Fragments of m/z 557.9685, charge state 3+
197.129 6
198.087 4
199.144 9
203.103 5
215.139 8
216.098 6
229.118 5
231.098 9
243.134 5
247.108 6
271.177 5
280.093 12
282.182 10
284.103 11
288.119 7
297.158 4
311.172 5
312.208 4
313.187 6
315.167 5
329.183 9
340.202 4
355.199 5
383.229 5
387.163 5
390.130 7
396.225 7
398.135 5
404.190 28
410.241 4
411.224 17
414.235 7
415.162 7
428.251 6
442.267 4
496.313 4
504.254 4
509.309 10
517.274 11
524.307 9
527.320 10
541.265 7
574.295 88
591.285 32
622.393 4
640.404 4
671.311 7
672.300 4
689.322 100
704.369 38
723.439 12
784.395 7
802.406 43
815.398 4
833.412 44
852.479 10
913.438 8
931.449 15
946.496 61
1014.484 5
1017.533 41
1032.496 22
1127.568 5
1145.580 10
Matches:
  VVNTLLTELDGLNDR, probability 0.99
Modifications: none; Monoisotopic mass: 1670.8839 Da; Precursor mass error: -0.1 ppm; Share of listed intensity explained: 60%; Cleavages seen: 11 of 14; Organism: Saccharomyces cerevisiae; Order not shown by the fragments: N13-R15
Peak assignments: {"197.129": "int. TL-H2O", "198.087": "int. NT-H2O", "199.144": "b2+", "203.103": "int. TE-CO", "215.139": "int. TL", "216.098": "int. NT", "229.118": "int. LD", "231.098": "int. TE", "243.134": "int. EL", "297.158": "int. VNT-H2O", "311.172": "int. NTL-H2O", "313.187": "b3+", "315.167": "int. VNT", "329.183": "int. NTL", "387.163": "y3-NH3+", "396.225": "b4-H2O+", "404.190": "y3+", "414.235": "b4+", "428.251": "int. VNTL", "442.267": "int. NTLL", "509.309": "b5-H2O+", "517.274": "y4+", "527.320": "b5+", "574.295": "y5+", "622.393": "b6-H2O+", "640.404": "b6+", "671.311": "y6-H2O+", "672.300": "y6-NH3+", "689.322": "y6+", "723.439": "b7-H2O+", "784.395": "y7-H2O+", "802.406": "y7+", "852.479": "b8-H2O+", "913.438": "y8-H2O+", "931.449": "y8+", "1014.484": "y9-H2O+", "1032.496": "y9+", "1127.568": "y10-H2O+", "1145.580": "y10+"}

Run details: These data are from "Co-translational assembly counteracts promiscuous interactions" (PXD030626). The sample was sourced from Saccharomyces cerevisiae. Recorded for this sample: material: affinity pull-down eluate. The digestion used trypsin. These spectra were measured on Orbitrap Fusion Lumos. The peak lists were processed by MaxQuant, which moves fragments of known charge to their 1+ m/z.